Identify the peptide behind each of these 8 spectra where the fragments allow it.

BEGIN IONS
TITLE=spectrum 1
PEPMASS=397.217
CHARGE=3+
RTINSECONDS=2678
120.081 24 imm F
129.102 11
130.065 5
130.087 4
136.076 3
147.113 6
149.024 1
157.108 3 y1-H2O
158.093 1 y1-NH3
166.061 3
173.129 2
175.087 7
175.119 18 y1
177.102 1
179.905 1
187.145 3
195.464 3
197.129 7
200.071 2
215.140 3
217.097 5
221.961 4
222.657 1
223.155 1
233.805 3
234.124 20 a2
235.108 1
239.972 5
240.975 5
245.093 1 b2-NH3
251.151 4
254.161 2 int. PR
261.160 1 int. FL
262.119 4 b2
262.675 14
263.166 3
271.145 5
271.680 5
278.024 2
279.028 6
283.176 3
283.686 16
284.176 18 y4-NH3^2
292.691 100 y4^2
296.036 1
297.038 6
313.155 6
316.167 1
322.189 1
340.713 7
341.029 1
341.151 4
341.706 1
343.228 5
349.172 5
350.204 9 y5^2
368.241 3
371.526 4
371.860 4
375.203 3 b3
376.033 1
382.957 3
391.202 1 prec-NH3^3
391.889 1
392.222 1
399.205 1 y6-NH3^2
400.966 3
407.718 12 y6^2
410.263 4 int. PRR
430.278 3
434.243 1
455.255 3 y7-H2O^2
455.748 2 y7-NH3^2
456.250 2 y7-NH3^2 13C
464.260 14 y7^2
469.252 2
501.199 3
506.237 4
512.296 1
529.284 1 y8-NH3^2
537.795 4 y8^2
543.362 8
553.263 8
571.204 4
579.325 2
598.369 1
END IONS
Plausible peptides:
1. NFLDDPRRR as its M+1 isotope, probability 90%
Source protein: Coiled-coil domain-containing protein 9 (CCDC9, Q9Y3X0); Order not fixed by the main ion series: P6-R8

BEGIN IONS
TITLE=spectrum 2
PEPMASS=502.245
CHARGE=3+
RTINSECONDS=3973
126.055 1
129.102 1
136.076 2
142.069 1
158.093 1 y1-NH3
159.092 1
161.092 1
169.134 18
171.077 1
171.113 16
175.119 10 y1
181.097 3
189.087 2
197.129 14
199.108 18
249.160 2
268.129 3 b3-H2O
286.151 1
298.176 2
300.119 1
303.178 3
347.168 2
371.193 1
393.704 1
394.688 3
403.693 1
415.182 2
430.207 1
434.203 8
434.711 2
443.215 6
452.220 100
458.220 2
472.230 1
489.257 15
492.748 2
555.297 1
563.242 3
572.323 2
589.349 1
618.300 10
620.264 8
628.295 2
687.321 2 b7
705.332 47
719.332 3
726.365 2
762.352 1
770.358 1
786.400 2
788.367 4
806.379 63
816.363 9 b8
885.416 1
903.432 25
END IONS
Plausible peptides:
1. EVGVQSSERNQDR as its M+1 isotope, probability 30%

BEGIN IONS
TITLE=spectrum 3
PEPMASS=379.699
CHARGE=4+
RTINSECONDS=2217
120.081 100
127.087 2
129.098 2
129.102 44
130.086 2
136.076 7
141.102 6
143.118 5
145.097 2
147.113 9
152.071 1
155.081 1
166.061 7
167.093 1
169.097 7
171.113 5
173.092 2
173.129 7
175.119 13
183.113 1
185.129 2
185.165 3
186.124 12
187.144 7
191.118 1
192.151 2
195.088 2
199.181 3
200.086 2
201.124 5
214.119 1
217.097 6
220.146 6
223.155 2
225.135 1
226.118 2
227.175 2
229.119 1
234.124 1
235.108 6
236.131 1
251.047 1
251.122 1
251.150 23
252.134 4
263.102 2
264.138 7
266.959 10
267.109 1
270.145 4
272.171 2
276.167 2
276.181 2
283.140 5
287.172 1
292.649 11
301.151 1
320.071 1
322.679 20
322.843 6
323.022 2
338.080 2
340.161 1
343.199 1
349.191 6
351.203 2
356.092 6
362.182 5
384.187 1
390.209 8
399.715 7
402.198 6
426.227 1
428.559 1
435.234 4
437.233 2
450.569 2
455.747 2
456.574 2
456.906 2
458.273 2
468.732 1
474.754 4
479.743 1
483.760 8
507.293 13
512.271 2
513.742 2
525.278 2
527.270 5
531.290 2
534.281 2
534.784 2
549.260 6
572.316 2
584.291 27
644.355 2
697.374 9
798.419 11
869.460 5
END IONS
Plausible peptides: none found

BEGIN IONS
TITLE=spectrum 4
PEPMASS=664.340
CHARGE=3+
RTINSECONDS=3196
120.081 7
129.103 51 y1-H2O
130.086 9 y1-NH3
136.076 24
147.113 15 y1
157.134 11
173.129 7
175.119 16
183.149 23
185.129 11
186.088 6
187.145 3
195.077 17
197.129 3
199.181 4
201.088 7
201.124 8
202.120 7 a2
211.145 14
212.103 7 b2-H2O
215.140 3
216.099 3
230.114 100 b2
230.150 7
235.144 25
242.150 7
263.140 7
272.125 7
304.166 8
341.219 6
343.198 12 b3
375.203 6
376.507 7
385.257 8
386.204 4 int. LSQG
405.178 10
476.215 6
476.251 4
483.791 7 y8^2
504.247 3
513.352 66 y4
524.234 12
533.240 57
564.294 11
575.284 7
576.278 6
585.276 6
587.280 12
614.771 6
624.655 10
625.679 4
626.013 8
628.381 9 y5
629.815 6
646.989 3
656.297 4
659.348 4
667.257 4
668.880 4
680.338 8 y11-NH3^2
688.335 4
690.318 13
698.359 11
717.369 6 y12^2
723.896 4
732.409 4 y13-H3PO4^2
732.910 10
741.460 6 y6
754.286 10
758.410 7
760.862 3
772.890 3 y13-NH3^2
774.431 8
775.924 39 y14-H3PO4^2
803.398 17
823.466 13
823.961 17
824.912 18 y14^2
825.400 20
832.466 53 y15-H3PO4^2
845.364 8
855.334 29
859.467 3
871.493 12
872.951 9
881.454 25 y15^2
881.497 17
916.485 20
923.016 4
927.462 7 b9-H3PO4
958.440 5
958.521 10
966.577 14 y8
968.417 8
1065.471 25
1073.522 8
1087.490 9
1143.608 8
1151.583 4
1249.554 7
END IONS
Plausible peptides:
1. TQLSQGRSS(+79.97)PQLDPLRK, probability 85%
2. TQLSQGRS(+79.97)SPQLDPLRK, probability 15%
These differ only in where the modification sits.
Source protein: Protein LSM14 homolog A (LSM14A, Q8ND56); Order not fixed by the main ion series: T1-Q2, S4-Q5, G6-S9, P10-Q11, P14-R16

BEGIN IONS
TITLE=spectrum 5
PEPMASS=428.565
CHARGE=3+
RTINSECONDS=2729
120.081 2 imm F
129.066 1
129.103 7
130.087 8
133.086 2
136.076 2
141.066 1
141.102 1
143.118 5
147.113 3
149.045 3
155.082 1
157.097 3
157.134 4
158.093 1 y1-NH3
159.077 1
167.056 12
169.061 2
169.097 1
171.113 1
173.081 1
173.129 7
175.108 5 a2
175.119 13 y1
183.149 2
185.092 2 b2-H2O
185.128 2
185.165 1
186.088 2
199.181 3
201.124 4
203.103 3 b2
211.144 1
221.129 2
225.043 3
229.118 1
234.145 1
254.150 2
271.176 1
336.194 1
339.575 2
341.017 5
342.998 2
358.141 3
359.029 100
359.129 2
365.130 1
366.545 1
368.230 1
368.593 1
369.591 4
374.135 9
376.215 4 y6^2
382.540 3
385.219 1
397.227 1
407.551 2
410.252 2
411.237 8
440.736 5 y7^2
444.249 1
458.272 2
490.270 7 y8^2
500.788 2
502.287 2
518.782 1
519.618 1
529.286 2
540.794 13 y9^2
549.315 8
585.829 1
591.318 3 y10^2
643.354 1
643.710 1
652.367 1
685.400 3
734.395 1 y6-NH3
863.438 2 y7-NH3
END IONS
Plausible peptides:
1. TTTVESSFVRR as its M+1 isotope, probability 99%
Source protein: Smoothelin (SMTN, P53814); Order not fixed by the main ion series: S6-R10

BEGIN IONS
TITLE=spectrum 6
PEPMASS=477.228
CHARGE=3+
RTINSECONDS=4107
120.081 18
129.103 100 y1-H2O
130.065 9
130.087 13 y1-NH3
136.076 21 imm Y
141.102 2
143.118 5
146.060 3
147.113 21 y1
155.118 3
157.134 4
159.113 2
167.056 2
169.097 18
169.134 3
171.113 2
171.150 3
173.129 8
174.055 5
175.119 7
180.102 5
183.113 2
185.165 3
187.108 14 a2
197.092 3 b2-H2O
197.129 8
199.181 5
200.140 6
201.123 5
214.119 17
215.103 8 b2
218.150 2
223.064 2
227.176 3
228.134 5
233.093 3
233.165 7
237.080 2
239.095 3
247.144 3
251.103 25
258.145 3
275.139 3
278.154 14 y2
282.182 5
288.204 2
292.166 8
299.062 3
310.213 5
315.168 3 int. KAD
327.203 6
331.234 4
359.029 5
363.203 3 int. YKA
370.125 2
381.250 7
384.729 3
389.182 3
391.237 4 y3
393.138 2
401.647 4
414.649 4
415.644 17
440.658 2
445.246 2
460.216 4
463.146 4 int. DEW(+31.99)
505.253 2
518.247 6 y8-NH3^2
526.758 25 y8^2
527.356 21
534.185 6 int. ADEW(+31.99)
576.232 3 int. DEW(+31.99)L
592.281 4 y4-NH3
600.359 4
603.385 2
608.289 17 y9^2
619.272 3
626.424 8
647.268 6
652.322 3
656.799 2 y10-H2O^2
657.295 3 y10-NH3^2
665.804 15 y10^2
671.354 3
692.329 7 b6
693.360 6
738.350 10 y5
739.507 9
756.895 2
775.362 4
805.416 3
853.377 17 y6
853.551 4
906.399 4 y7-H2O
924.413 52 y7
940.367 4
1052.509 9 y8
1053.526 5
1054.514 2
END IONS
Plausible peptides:
1. VDYKADEW(+31.99)LMK, probability 90%
Order not fixed by the main ion series: E7-W8

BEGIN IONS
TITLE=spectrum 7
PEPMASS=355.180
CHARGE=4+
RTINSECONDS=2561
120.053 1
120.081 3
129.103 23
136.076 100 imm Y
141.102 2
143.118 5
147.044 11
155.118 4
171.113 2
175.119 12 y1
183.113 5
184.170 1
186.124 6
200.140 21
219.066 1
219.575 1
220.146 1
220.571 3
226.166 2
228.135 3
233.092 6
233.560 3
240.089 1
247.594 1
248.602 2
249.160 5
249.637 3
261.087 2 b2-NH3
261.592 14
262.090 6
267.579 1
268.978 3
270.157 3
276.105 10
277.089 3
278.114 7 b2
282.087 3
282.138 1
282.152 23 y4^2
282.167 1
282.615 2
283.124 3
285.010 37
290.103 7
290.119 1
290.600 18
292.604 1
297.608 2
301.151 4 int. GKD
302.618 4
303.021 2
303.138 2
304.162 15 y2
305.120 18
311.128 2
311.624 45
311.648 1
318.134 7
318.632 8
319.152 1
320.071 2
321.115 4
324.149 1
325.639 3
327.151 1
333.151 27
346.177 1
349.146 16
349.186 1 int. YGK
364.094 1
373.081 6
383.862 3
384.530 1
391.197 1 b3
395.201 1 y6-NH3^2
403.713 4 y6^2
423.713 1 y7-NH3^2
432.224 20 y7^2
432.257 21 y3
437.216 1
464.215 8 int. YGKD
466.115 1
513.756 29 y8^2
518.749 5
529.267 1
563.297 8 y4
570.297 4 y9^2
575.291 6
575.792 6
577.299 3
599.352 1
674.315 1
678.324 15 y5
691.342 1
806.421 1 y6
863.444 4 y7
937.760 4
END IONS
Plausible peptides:
1. YNLYGKDMKER as its M+1 isotope, probability 99%
Source protein: Glutathione S-transferase A5 (GSTA5, Q7RTV2); Order not fixed by the main ion series: Y1-N2

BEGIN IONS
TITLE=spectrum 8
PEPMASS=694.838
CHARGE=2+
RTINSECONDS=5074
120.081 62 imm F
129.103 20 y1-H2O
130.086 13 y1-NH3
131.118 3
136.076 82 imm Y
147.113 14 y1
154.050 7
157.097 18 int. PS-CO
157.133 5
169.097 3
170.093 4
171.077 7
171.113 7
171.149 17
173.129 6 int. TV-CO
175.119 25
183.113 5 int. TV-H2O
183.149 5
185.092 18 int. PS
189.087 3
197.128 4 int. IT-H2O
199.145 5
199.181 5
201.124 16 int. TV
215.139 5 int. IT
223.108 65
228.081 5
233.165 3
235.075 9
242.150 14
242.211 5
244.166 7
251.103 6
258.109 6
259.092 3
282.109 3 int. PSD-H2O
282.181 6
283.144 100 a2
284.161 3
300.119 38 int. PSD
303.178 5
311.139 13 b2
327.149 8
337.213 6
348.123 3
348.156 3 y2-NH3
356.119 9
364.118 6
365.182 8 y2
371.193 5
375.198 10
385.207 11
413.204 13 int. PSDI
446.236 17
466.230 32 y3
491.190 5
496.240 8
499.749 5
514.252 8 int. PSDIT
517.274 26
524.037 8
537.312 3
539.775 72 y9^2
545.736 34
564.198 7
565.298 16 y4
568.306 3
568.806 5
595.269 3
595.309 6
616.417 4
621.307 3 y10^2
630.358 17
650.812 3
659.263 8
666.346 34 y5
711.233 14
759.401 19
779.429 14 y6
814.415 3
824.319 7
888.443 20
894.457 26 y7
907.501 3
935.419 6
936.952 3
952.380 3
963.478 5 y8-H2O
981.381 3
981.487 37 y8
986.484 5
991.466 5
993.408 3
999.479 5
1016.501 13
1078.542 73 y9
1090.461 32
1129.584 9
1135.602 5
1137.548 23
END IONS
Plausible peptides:
1. FYPSDITVTW(+31.99)K, probability 90%
Order not fixed by the main ion series: none

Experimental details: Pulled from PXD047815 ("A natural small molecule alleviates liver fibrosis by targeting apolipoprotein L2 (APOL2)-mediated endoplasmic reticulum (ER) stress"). Sample source (organism): Homo sapiens. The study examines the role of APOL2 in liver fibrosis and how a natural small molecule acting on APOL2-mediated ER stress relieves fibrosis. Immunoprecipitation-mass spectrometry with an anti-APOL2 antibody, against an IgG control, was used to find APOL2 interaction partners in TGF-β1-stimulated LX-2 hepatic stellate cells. Sample conditions: strain: LX-2; material: cell lysate; treatment: TGF-β1. Protease used: trypsin. For these measurements the instrument was Q Exactive and fragmentation was done by HCD.